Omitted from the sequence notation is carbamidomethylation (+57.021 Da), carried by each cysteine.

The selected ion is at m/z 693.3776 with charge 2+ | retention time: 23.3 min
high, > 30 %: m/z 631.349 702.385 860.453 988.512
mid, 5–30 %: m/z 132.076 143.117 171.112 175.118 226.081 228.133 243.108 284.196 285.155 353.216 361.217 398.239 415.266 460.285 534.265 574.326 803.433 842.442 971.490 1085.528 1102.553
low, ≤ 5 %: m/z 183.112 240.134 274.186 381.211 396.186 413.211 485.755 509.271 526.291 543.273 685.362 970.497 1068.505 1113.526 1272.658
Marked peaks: {"a2": 143.117, "b2": 171.112, "y1": 175.118, "int. LN": 228.133, "int. NQ": 243.108, "y2": 274.186, "b3": 284.196, "int. GLN": 285.155, "y3": 361.217, "b4-NH3": 381.211, "b4": 398.239, "int. GLNQ": 413.211, "y4": 460.285, "y10-H2O^2+": 485.755, "b5-NH3": 509.271, "b5": 526.291, "y11-NH3^2+": 543.273, "y5": 574.326, "y6": 631.349, "y7-NH3": 685.362, "y7": 702.385, "y8": 803.433, "y9-H2O": 842.442, "y9": 860.453, "y10-H2O": 970.497, "y10-NH3": 971.490, "y10": 988.512, "y11-NH3": 1085.528, "y11": 1102.553, "y13": 1272.658}
Assignment: LGLNQGTAGNVSVR
Confidence: very high, 99%
Modifications: none
Molecular formula: C57H100N20O20
Theoretical neutral mass: 1384.7423 Da
Bond coverage: 13 of 13
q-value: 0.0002
Residues whose order the peaks leave open: none

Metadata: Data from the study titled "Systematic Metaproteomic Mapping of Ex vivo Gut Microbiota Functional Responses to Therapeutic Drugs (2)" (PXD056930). The peptides result from digestion with trypsin. Which instrument and fragmentation? Orbitrap Exploris 480 and HCD.